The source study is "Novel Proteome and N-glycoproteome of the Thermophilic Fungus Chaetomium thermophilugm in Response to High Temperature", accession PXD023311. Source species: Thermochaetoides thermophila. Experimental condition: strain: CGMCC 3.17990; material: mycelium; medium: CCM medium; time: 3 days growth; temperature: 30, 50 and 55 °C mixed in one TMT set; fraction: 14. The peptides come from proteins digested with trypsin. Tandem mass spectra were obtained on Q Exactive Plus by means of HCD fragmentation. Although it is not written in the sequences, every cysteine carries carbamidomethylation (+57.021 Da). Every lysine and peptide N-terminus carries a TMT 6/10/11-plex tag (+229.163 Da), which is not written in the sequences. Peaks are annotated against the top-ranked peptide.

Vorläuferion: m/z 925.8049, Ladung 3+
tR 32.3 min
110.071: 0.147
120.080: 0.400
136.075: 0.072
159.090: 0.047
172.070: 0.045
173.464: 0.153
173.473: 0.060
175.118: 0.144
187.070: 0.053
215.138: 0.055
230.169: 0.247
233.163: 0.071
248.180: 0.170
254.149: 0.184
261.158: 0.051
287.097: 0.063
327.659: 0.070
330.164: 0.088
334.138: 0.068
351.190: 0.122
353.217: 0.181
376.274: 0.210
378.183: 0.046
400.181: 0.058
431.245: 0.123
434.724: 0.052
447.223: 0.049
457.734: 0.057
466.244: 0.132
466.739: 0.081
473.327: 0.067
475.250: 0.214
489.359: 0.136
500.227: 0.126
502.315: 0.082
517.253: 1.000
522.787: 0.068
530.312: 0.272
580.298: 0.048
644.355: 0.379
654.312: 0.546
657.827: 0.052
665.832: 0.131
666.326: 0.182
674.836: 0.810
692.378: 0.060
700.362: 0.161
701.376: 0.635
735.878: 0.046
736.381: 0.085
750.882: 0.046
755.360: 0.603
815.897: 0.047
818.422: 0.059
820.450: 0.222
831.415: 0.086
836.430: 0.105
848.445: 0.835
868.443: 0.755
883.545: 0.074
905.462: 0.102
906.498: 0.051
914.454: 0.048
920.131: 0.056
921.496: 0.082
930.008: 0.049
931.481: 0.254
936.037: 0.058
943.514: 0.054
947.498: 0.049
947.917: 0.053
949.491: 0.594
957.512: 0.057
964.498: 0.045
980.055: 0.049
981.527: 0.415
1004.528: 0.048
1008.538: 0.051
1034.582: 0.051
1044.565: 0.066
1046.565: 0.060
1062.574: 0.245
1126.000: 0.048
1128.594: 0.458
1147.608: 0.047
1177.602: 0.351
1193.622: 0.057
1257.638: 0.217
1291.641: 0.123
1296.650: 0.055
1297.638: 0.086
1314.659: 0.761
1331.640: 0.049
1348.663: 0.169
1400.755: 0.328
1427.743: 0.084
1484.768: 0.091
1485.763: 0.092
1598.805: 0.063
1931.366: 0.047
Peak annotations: 110.071 = Imm-H, 120.080 = Imm-F, 172.070 = int NG, 175.118 = y1, 187.070 = int GE, 215.138 = int TL, 230.169 = intact tag, 233.163 = int FI-CO, 261.158 = int FI, 287.097 = int DNG, 327.659 = y5²⁺, 330.164 = int TLD, 334.138 = int GEF, 378.183 = y6²⁺, 400.181 = int LDNG, 431.245 = b3, 434.724 = y7²⁺, 447.223 = int LGEF, 500.227 = y4-NH3, 502.315 = a4, 517.253 = y4, 530.312 = b4, 644.355 = b5, 654.312 = y5, 657.827 = y11²⁺, 701.376 = b6, 755.360 = y6, 820.450 = a7, 831.415 = b7-NH3, 848.445 = b7, 868.443 = y7, 920.131 = precursor-NH3³⁺, 921.496 = a8, 931.481 = b8-H2O, 949.491 = b8, 981.527 = y8, 1034.582 = a9, 1044.565 = b9-H2O, 1062.574 = b9, 1128.594 = y9, 1177.602 = b10, 1257.638 = y10, 1291.641 = b11, 1296.650 = y11-H2O, 1297.638 = y11-NH3, 1314.659 = y11, 1331.640 = b12-NH3, 1348.663 = b12, 1427.743 = y12, 1484.768 = y13, 1485.763 = y13 iso1, 1598.805 = y14
Sequences that fit: {"GGSVNGFTLDNGLGEFILTHPNMR": "almost certain"}
Elemental formula: C119[13C]4H192N33[15N]O37S | Matched intensity: 70% | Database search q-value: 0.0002 | Neutral mass: 2774.393 Da | Stretches of unproven order: G1-S3, P21-M23